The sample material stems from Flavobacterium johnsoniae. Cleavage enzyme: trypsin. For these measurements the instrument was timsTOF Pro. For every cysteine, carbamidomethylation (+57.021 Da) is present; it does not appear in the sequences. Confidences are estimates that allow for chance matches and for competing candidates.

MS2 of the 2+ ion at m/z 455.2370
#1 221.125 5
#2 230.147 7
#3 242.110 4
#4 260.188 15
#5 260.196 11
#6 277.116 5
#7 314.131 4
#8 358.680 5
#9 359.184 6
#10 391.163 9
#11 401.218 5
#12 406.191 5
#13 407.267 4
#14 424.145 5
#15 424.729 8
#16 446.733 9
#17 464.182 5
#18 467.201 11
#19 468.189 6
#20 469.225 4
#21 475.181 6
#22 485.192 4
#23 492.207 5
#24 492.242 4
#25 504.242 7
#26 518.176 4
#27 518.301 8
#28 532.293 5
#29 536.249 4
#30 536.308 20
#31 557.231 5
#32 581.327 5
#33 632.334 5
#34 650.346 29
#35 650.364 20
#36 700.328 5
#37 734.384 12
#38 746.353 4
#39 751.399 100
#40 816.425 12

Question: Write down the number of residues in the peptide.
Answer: Residue count: 8.

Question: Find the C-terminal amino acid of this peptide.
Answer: Lysine, i.e. K.

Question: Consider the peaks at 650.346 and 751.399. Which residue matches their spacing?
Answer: The match is threonine (T): gap 101.053, residue mass 101.048.

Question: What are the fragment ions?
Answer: y2+ +LK 260.196, y3+ +F 407.267, y4+ +E 536.308, y5+ +N 650.346, y6+ +T 751.399, y4-H2O+ 518.301, y5-H2O+ 632.334, y6-NH3+ 734.384, b3-H2O+ 242.110, b5-H2O+ 485.192, parent-NH3++ 446.733, int(EF) 277.116, int(NEF) 391.163, int(TNEF) 492.207, int(NEFL) 504.242

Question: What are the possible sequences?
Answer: GTTNEFLK [high]

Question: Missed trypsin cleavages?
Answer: Zero.